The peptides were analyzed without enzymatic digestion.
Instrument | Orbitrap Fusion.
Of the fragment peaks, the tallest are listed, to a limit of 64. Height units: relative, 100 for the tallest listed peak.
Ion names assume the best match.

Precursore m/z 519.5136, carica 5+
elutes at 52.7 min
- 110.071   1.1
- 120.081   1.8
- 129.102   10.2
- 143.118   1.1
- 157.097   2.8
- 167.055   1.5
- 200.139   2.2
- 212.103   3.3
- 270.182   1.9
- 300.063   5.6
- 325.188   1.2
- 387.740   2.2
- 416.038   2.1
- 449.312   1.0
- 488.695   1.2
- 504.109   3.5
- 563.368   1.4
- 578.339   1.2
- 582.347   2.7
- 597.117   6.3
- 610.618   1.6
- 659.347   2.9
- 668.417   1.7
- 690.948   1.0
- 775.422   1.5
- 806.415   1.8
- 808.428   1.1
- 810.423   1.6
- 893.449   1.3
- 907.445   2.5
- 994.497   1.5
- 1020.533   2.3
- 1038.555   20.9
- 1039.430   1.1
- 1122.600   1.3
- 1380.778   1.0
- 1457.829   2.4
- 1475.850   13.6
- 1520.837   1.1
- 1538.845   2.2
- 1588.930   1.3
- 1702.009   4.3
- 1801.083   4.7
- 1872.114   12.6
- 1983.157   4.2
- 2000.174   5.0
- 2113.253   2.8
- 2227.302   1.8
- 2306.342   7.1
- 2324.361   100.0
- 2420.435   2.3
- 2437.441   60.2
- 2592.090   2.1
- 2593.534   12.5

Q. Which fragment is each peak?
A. y6 = 668.417, y10 = 1122.600, y13 = 1475.850, y14 = 1588.930, y16 = 1801.083, y17 = 1872.114, y18 = 2000.174, y19 = 2113.253, y20 = 2227.302, y21 = 2324.361, y22 = 2437.441, b2 = 157.097, b3 = 270.182, y13-H2O = 1457.829, y18-NH3 = 1983.157, y21-H2O = 2306.342, y22-NH3 = 2420.435, a2 = 129.102, precursor = 2593.534, KA internal = 200.139, PN internal = 212.103, LPN internal = 325.188, immonium H = 110.071

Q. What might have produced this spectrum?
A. GVLPNIQAVLLPKKTESHHKAKGK (prob. 99%)

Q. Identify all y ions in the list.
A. y6, y10, y13, y14, y16, y17, y18, y19, y20, y21 and y22.

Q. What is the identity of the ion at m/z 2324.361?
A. The m/z 2324.361 peak is y21, meaning the last 21 residues (PNIQAVLLPKKTESHHKAKGK), charge 1+.

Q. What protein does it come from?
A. Histone H2A type 1-B/E (H2AC4, P04908), residues 107 to 130 (shared; other genes: 5).